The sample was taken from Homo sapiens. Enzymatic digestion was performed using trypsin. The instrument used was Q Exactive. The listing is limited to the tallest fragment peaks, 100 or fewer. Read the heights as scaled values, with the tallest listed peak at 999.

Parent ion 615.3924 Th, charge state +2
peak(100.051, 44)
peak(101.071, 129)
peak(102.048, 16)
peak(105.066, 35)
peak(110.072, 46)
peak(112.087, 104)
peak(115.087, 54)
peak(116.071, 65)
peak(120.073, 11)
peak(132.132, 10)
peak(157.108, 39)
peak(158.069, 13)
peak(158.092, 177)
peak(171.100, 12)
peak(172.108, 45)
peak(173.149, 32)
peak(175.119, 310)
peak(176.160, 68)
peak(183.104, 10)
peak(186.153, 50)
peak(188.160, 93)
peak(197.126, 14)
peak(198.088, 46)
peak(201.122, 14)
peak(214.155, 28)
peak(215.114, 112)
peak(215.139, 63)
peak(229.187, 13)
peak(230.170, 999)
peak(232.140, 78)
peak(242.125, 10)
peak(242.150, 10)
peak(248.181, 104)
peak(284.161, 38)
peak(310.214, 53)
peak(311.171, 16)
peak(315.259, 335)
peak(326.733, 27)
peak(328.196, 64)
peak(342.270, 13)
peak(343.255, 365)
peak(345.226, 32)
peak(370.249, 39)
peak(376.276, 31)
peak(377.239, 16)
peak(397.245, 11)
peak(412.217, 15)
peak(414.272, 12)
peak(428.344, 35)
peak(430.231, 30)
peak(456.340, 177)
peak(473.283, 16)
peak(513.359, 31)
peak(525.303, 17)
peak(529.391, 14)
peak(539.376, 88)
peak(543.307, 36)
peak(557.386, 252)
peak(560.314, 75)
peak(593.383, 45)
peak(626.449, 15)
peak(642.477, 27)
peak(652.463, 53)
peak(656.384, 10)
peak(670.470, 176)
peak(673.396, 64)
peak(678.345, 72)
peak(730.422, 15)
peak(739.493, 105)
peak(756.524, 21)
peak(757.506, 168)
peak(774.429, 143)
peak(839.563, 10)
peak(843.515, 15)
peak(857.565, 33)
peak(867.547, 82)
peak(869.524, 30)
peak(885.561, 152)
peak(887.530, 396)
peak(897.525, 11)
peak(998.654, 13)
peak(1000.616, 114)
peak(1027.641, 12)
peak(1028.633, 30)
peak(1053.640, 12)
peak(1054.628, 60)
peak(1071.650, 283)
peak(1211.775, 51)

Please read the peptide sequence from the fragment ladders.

Precursor m/z 615.3924, charge 2+, neutral mass 1228.770 Da.

y series (read from the C-terminus; start 19.018, water plus a proton):
y1 175.119: +156.101 = R
y2 232.140: +57.021 = G
y3 345.226: +113.086 = L/I
y4 473.283: +128.057 = Q
y5 560.314: +87.031 = S
y6 673.396: +113.082 = L/I
y8 887.530: +214.134 = possibly L/I + T
From: last y ion; to: whole peptide (MH+); difference: 342.25 = L/I with the terminal +229.16

Reading from the N-terminal end, the b series starts at a proton (1.007):
b1 343.255: +342.248 = L/I with the terminal +229.16
b2 456.340: +113.085 = L/I
b3 557.386: +101.046 = T
b4 670.470: +113.084 = L/I
b5 757.506: +87.036 = S
b6 885.561: +128.055 = Q
b7 998.654: +113.093 = L/I
Last b -> MH+ - H2O (whole peptide): 213.11 = possibly G + R, or N + V

The peptide that matches is [TMT6plex]-ILTLSQIGR, with a calculated mass of 1228.771 Da. Caveat: nothing in these steps tells L from I.

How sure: 99%
Peak annotations: 101.071 is imm(Q), 112.087 is imm(R-NH3), 157.108 is y1-H2O, 158.092 is y1-NH3, 175.119 is y1, 201.122 is internal LS, 214.155 is internal QI-CO, 215.114 is y2-NH3, 215.139 is internal LT, 230.170 is intact tag, 232.140 is y2, 242.150 is internal QI, 315.259 is a1, 328.196 is y3-NH3, 343.255 is b1, 345.226 is y3, 428.344 is a2, 430.231 is internal TLSQ, 456.340 is b2, 473.283 is y4, 529.391 is a3, 539.376 is b3-H2O, 557.386 is b3, 560.314 is y5, 642.477 is a4, 652.463 is b4-H2O, 670.470 is b4, 673.396 is y6, 739.493 is b5-H2O, 757.506 is b5, 857.565 is a6, 867.547 is b6-H2O, 869.524 is y8-H2O, 885.561 is b6, 887.530 is y8, 998.654 is b7